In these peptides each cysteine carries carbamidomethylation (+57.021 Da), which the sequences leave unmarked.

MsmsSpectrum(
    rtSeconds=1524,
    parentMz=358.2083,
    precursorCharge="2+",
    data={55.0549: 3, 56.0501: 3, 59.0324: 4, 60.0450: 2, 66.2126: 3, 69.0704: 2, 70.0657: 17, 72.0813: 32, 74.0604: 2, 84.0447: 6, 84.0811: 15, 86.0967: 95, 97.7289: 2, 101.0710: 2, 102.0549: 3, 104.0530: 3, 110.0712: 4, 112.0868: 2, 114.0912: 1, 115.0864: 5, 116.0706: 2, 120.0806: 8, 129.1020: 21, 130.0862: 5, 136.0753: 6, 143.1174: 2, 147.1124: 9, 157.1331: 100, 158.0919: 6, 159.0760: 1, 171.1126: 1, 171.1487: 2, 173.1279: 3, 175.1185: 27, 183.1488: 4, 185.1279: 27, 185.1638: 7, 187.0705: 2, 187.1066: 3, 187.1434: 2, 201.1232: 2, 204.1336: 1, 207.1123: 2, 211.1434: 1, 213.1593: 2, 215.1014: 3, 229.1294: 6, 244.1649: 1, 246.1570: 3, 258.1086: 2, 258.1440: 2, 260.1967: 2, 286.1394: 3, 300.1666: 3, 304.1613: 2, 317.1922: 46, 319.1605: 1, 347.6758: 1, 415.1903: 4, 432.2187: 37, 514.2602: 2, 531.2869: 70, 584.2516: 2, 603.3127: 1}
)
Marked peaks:
| m/z | ion |
|---|---|
| 175.1185 | y1 |
| 246.1570 | y2 |
| 317.1922 | y3 |
| 432.2187 | y4 |
| 531.2869 | y5 |
| 185.1279 | b2 |
| 158.0919 | y1-NH3 |
| 229.1294 | y2-NH3 |
| 300.1666 | y3-NH3 |
| 415.1903 | y4-NH3 |
| 514.2602 | y5-NH3 |
| 157.1331 | a2 |
| 159.0760 | internal DA-CO |
| 185.1638 | internal IV-CO |
| 187.0705 | internal DA |
| 187.1066 | internal VD-CO |
| 213.1593 | internal IV |
| 215.1014 | internal VD |
| 258.1086 | internal DAA |
| 286.1394 | internal VDA |
| 72.0813 | imm V |
| 86.0967 | imm L/I |
| 112.0868 | imm R-NH3 |
Likeliest peptide: AIVDAAR (0.99)
Formula: C30H54N10O10; Precursor mass error: -0.5 ppm; Matched intensity: 75%; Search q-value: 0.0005; Organism: Mus musculus

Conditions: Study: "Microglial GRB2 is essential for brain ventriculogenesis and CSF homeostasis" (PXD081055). The sample was prepared from Mus musculus. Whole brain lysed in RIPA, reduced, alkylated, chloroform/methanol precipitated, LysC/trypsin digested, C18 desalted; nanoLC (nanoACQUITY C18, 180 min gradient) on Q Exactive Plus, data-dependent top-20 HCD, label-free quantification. Recorded for this sample: material: whole brain; genotype: microglia-specific Grb2 knockout (Cx3cr1-Cre Grb2 fl/fl); health: hydrocephalus. Digestion enzyme: trypsin. Recorded with HCD fragmentation (instrument: Q Exactive Plus).